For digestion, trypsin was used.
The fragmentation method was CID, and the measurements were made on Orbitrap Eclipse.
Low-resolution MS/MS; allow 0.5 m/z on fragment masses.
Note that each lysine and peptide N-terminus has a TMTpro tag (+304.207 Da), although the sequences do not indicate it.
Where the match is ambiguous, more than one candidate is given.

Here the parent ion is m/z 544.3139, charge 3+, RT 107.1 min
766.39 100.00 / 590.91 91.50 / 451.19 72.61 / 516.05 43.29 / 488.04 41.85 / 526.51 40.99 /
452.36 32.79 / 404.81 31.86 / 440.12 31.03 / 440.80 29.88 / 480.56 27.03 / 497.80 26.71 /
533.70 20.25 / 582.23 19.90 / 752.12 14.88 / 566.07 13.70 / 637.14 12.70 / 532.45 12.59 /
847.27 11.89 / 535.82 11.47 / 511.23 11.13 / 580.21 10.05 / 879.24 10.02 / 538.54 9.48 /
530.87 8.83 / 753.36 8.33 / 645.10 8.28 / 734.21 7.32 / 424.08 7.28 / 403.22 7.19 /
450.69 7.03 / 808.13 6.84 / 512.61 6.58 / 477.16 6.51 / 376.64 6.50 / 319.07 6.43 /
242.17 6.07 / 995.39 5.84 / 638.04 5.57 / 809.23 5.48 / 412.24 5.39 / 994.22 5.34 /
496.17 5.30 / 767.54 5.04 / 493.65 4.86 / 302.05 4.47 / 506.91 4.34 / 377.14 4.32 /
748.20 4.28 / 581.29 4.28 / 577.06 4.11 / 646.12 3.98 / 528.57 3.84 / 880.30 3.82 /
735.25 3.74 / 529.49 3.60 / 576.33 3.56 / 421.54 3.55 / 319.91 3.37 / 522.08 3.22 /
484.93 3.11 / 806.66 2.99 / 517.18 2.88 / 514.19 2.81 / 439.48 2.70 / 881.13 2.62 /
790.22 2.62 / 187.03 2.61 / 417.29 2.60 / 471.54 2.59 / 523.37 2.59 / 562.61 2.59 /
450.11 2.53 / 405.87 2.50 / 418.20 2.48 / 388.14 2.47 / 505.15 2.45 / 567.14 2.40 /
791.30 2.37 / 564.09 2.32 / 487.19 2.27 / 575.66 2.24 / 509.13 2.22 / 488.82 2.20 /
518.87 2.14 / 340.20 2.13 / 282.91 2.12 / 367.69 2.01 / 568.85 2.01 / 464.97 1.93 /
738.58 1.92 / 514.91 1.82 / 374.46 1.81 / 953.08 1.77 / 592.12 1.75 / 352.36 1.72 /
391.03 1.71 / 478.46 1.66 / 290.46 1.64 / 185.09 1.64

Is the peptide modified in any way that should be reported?
No, there is none to report.

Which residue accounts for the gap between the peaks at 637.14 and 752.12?
The gap amounts to 114.98; the matching residue is aspartate (D) at residue mass 115.03.

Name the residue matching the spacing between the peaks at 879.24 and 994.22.
The gap comes to 114.98. The residue that fits is aspartate (D), residue mass 115.03.

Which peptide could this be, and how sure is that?
1. LINYADGEK: very strong, 99%

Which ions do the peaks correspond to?
404.81 = b(4)²⁺, 440.12 = b(5)²⁺, 451.19 = y(1), 497.80 = b(6)²⁺, 526.51 = b(7)²⁺, 538.54 = p-H2O³⁺, 580.21 = y(2), 581.29 = y(2) M+1, 590.91 = b(8)²⁺, 637.14 = y(3), 638.04 = y(3) M+1, 645.10 = b(3), 646.12 = b(3) M+1, 752.12 = y(4), 879.24 = b(5), 880.30 = b(5) M+1, 994.22 = b(6)

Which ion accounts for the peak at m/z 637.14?
The peak at m/z 637.14 is y(3): the last 3 residues (GEK), charge 1+.

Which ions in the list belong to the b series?
b3, b4, b5, b6, b7 and b8.

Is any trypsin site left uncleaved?
None were missed.

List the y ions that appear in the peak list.
y1, y2, y3 and y4.